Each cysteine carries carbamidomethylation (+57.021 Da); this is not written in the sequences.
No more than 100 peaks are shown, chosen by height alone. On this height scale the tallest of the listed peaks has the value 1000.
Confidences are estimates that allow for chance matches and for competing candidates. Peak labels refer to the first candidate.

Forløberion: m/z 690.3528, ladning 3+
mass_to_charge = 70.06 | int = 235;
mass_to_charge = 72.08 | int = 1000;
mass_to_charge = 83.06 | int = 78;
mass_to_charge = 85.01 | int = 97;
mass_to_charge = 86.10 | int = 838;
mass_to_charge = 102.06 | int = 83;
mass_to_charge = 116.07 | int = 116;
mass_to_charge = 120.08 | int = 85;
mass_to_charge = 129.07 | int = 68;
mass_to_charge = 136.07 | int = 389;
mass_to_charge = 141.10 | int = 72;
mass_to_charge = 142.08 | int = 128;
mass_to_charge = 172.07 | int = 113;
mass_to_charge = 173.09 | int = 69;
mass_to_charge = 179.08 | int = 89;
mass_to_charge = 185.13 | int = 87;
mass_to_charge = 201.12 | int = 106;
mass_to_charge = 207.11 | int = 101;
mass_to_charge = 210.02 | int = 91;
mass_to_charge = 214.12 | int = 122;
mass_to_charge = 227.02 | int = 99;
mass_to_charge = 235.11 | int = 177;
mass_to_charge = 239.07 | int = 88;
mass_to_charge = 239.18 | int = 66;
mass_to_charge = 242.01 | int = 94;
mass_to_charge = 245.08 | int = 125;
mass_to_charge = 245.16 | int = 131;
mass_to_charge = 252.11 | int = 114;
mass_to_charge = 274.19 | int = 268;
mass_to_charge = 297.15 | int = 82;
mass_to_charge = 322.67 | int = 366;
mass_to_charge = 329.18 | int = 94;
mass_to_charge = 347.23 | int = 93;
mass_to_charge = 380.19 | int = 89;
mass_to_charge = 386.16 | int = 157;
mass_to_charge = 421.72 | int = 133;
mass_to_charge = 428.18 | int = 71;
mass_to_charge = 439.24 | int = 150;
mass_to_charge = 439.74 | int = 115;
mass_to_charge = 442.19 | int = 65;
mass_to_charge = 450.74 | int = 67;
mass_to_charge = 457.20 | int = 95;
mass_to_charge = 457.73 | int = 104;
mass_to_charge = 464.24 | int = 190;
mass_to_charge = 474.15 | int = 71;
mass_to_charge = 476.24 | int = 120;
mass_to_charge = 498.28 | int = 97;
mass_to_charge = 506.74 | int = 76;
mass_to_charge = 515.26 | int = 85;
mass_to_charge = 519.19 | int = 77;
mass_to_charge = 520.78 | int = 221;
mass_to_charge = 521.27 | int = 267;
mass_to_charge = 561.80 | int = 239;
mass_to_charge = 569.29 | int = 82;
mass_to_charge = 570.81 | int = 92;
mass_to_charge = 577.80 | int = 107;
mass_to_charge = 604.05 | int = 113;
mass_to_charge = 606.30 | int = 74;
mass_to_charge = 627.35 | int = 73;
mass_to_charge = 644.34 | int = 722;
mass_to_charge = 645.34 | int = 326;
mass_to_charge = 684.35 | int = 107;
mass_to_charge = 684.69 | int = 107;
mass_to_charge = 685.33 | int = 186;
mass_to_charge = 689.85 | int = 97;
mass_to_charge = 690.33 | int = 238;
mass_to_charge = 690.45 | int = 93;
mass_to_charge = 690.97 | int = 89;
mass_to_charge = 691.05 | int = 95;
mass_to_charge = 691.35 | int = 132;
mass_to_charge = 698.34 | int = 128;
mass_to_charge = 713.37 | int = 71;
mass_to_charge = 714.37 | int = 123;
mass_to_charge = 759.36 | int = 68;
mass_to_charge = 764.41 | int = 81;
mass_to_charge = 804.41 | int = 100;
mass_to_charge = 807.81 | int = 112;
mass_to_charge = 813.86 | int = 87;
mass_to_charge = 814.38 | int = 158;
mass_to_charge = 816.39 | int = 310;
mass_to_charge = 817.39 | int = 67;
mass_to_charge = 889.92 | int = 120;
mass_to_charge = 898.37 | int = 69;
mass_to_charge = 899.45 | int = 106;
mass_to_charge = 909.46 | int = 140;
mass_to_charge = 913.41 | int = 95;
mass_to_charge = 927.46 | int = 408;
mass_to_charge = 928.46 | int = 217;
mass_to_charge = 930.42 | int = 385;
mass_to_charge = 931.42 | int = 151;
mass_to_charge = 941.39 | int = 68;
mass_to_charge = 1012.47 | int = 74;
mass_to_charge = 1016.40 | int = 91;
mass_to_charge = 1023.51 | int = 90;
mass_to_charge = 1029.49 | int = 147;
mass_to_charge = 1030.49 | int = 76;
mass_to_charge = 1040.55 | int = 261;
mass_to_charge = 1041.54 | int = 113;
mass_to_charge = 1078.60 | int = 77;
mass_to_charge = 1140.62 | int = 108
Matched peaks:
274.19  y2 +VR
476.24  y4 +SD
644.34  y6 +PA
322.67  y6^2
759.36  y7 +D
380.19  y7^2
816.39  y8 +G
930.42  y9 +N
1029.49  y10 +V
515.26  y10^2
804.41  y15^2
235.11  b2 +YA
814.38  b7
927.46  b8 +I
464.24  b8^2
1040.55  b9 +L
520.78  b9^2
627.35  b11^2 +VN
713.37  b13^2 +GD
913.41  y9-NH3
457.20  y9-NH3^2
1012.47  y10-NH3
506.74  y10-NH3^2
909.46  b8-H2O
1023.51  b9-NH3
561.80  b10-NH3^2
889.92  b17-NH3^2
207.11  a2
684.35  prec-H2O^3
201.12  internal SI
214.12  internal VN
252.11  internal NH
329.18  internal QSI
70.06  imm. P
72.08  imm. V
86.10  imm. L/I
136.07  imm. Y
645.34  y6 isotope
684.69  prec-H2O^3 isotope
817.39  y8 isotope
928.46  b8 isotope
931.42  y9 isotope
1030.49  y10 isotope
Candidate: YALNHQSILVNGDPASDVR
Estimated confidence: secure, 99%
Other possibilities: nothing close
PTMs: none
Precursor error: +1.4 ppm
Bonds covered: 11 of 18
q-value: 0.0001
From protein: Small ribosomal subunit protein eS4 (rps4E, I3R7P7)
Protein positions: 58-76
Organism: Haloferax mediterranei
Neutral mass: 2068.037 Da
Residues the ladder does not order: Y1-A2, L3-N4, H5-S7, P14-A15, S16-D17, V18-R19

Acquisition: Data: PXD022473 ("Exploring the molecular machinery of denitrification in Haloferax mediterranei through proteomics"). organism=Haloferax mediterranei ATCC 33500. Sample conditions: strain: R-4 (ATCC 33500); material: membrane fraction (detergent micelles); genotype: wild type; treatment: anaerobic with 50 mM nitrate (denitrifying); time: 6 days anaerobic incubation; medium: 20% salt water with 0.5% yeast extract; extract: Triton X-100 solubilised membrane proteins; method: reversed-phase peptide LC, positive ESI QTOF, Auto MS/MS. Peptides were produced with trypsin as the protease. Fragmentation method: CID.